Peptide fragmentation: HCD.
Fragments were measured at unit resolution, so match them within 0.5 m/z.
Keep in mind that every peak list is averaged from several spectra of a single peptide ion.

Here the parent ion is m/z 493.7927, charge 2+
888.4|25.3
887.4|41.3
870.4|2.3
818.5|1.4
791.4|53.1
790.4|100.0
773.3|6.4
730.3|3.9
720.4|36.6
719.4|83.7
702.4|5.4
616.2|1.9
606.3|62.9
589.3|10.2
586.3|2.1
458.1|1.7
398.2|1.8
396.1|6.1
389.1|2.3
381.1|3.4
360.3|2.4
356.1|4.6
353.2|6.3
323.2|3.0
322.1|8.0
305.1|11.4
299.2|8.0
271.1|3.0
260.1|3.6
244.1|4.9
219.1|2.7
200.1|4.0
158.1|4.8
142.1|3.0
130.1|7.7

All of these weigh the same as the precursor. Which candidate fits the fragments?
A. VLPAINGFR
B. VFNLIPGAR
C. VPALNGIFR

C, namely VPALNGIFR. Per candidate, the matched b and y ions number 4 for A, 2 for B and 8 for C.

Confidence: almost certain
Matched peaks: [(790.4, "y7"), (719.4, "y6"), (606.3, "y5"), (791.4, "y7 isotope"), (887.4, "y8"), (720.4, "y6 isotope"), (888.4, "y8 isotope"), (305.1, "y2-NH3"), (589.3, "y5-NH3"), (322.1, "y2"), (773.3, "y7-NH3"), (353.2, "a4"), (702.4, "y6-NH3"), (158.1, "y1-NH3"), (381.1, "b4"), (360.3, "y6²⁺"), (870.4, "y8-NH3")]